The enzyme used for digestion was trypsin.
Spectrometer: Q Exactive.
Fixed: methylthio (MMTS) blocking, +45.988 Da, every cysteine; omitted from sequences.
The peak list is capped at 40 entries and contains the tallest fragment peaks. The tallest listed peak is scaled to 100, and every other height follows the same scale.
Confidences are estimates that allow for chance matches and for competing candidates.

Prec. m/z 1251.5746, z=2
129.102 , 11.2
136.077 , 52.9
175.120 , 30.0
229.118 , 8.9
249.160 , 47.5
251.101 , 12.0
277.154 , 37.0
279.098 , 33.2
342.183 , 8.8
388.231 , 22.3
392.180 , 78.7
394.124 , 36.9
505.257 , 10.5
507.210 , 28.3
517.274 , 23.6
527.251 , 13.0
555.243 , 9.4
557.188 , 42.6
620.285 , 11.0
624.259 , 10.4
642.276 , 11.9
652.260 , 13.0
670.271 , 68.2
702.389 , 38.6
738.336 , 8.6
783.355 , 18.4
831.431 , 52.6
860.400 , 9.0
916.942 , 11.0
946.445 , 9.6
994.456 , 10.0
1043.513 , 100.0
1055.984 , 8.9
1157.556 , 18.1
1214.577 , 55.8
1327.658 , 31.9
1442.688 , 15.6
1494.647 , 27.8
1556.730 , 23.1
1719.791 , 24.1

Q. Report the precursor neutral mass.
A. Taking the proton mass 1.00728 off the m/z and then multiplying by 2 gives 2501.135 Da.

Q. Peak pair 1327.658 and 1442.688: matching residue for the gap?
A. The observed gap, 115.030, agrees with the residue mass of aspartate (D), 115.027.

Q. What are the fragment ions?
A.
- 136.077: Imm-Y
- 175.120: y1
- 229.118: internal-DI
- 249.160: a2
- 251.101: internal-YD-28
- 277.154: b2
- 279.098: internal-YD
- 388.231: y3
- 392.180: b3
- 394.124: internal-DYD
- 507.210: internal-DYDI
- 517.274: y4
- 527.251: a4
- 555.243: b4
- 557.188: internal-YDYD
- 642.276: a5
- 652.260: b5-18
- 670.271: b5
- 702.389: y6
- 783.355: b6
- 831.431: y7
- 860.400: y15^2
- 916.942: y16^2
- 1043.513: y9
- 1055.984: y18^2
- 1157.556: y10
- 1214.577: y11
- 1327.658: y12
- 1442.688: y13
- 1556.730: y14
- 1719.791: y15

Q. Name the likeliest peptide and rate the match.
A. IYDYDIYNDLGNPDEGKENVR (almost certain)